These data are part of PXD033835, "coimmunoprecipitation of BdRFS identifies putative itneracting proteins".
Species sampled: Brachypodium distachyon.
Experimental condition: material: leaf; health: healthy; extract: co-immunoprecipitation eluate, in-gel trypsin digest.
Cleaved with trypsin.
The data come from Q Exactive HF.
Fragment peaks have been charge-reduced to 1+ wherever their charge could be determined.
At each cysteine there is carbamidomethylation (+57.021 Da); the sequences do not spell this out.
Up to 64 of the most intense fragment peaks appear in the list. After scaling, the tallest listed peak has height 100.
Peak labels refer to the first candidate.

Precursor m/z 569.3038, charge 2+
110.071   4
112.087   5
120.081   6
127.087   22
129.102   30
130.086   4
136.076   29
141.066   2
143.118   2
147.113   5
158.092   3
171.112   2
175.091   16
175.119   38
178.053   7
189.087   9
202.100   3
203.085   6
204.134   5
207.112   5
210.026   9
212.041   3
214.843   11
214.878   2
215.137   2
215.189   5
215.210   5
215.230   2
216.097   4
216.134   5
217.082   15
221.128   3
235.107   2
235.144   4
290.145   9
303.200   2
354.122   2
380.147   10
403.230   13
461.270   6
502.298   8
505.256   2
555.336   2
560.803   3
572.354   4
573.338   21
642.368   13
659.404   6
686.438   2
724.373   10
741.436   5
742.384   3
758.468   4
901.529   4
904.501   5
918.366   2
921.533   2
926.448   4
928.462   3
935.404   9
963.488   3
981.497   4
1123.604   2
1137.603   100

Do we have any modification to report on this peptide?
Modifications to report: none.

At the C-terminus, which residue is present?
Arginine [R].

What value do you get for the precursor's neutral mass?
First m/z − 1.00728, then × 2: 1136.593 Da.

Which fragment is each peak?
y1 175.119
y4 572.354
y5 659.404
y6 758.468
y7 921.533
y7 2+ 461.270
b2 217.082
b3 380.147
b8 963.488
y1-NH3 158.092
y4-NH3 555.336
y5-NH3 642.368
y6-NH3 741.436
y7-NH3 904.501
a2 189.087
precursor 1137.603
imm. R-NH3 112.087
imm. Y 136.076

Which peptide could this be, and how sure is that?
SEYVSQLRR (prob. 0.99)

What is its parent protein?
Ferritin (LOC100837024, I1IV67), residues 222 to 230.

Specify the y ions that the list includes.
y1, y4, y5, y6 and y7.

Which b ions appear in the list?
b2, b3 and b8.